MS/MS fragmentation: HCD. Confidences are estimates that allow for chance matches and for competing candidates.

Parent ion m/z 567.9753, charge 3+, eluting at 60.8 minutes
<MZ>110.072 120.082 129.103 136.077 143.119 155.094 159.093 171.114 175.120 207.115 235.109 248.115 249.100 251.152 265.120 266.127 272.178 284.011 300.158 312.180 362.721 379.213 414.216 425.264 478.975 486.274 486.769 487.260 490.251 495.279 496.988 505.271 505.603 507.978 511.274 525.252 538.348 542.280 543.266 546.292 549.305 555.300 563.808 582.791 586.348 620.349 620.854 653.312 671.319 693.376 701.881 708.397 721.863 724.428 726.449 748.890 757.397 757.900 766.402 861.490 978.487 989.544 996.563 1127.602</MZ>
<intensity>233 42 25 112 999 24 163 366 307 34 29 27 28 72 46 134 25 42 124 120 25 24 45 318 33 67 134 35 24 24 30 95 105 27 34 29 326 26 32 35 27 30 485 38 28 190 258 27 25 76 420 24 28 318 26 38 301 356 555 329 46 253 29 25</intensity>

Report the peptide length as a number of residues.
Number of residues: 13.

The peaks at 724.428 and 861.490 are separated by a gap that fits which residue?
The gap is 137.062, which matches histidine (H), residue mass 137.059.

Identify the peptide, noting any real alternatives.
GLEYLHQHWILHR (high, 99%)

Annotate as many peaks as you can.
* 175.12 = y1
* 312.18 = y2
* 425.26 = y3
* 538.35 = y4
* 724.43 = y5
* 362.72 = y5^2
* 861.49 = y6
* 989.54 = y7
* 495.28 = y7^2
* 563.81 = y8^2
* 620.35 = y9^2
* 701.88 = y10^2
* 766.40 = y11^2
* 511.27 = y11^3
* 171.11 = b2
* 300.16 = b3
* 978.49 = b8
* 582.79 = b9^2
* 486.77 = y7-NH3^2
* 555.30 = y8-NH3^2
* 693.38 = y10-NH3^2
* 757.40 = y11-H2O^2
* 757.90 = y11-NH3^2
* 143.12 = a2
* 251.15 = int LH
* 266.13 = int HQ
* 379.21 = int LHQ
* 414.22 = int YLH
* 110.07 = H immonium
* 136.08 = Y immonium
* 159.09 = W immonium
* 620.85 = y9^2 isotope